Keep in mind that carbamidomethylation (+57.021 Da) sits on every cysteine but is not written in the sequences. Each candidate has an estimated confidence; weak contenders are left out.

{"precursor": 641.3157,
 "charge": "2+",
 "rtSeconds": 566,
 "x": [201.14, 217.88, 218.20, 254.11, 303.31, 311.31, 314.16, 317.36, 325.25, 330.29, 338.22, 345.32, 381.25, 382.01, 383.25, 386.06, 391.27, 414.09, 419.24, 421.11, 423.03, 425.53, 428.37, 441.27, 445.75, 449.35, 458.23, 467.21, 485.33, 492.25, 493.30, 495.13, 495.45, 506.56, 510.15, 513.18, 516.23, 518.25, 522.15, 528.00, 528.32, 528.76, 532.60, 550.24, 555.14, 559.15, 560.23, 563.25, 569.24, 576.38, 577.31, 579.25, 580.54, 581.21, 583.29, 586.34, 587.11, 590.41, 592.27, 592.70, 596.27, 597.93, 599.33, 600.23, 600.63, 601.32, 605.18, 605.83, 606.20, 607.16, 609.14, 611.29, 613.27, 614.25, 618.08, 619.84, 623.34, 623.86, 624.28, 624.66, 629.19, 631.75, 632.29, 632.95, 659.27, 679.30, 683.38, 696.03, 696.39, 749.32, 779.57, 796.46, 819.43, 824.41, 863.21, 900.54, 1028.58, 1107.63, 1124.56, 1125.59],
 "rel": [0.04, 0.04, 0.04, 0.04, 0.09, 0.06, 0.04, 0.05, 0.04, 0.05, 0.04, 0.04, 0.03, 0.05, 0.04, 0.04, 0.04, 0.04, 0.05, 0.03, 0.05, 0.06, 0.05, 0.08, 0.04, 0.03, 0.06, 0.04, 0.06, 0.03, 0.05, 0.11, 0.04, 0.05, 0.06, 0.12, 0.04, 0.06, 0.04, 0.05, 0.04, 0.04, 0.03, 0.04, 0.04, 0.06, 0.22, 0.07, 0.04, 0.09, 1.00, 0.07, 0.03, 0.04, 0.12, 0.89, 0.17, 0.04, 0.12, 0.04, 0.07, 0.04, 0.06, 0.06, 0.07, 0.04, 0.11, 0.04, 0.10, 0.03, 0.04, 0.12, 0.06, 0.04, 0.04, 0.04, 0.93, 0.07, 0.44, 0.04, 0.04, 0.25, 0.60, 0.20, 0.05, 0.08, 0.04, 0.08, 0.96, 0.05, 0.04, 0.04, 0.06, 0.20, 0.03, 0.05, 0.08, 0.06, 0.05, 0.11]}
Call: RPQAQDGAPGER, probability 0.98
Mods: none; Formula: C51H84N20O19; Precursor error: -4.1 ppm; Backbone bonds with an ion: 5 of 11; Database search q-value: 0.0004; Protein: SecA DEAD-like N-terminal domain-containing protein (AB1Y20_000236, A0AB34K7A2); Protein positions: 133-144; Organism: Prymnesium parvum; Precursor neutral mass: 1280.617 Da; Order not shown by the fragments: A4-D6, G7-A8, P9-R12
Marked peaks:
254.11  b2
441.27  y4-NH3
458.23  y4
586.34  y6
632.29  p-H2O^2+
679.30  b6-NH3
683.38  y7-H2O
696.39  b6
824.41  b8
900.54  y9
1028.58  y10
1125.59  y11

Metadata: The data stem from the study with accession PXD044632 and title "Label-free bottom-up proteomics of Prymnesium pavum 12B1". The sample was taken from Prymnesium parvum. Experimental condition: strain: 12B1; material: lyophilized cell pellet; extract: tryptic peptides (urea/SDS lysate). Digestion protease: trypsin. Acquisition details: instrument Orbitrap Fusion, fragmentation CID. Fragment tolerance: 0.5 m/z.